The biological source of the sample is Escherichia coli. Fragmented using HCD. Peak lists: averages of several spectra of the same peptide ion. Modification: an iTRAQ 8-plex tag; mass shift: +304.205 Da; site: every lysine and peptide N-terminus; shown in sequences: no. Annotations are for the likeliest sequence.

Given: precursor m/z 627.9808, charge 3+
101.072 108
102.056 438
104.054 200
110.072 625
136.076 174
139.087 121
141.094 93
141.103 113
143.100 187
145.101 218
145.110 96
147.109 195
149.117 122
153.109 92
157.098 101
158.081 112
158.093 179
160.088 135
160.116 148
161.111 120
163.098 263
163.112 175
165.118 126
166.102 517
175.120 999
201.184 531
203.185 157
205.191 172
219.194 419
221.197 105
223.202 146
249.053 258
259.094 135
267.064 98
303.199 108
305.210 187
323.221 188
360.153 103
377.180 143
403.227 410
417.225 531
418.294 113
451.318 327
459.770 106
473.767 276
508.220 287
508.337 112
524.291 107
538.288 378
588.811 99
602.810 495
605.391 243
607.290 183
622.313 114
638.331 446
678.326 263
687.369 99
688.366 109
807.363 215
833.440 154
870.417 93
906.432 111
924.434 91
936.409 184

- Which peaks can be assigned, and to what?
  {"y_1 +R": 175.120, "y_3 +SD": 377.180, "y_4 +M": 508.220, "y_5 +V": 607.290, "y_6 +A": 678.326, "y_7 +E": 807.363, "y_8 +E": 936.409, "b_4": 833.440, "b_4++": 417.225, "b_5++ +L": 473.767, "b_6++ +E": 538.288, "b_7++ +E": 602.810, "b_8++ +A": 638.331, "y_1-NH3": 158.093, "y_3-NH3": 360.153, "b_3-NH3": 687.369, "prec-NH3+++": 622.313, "imm E": 102.056, "imm M": 104.054, "tag ion": 305.210}

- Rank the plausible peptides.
  RENELEEAVMSDR
Confidence: secure, 99%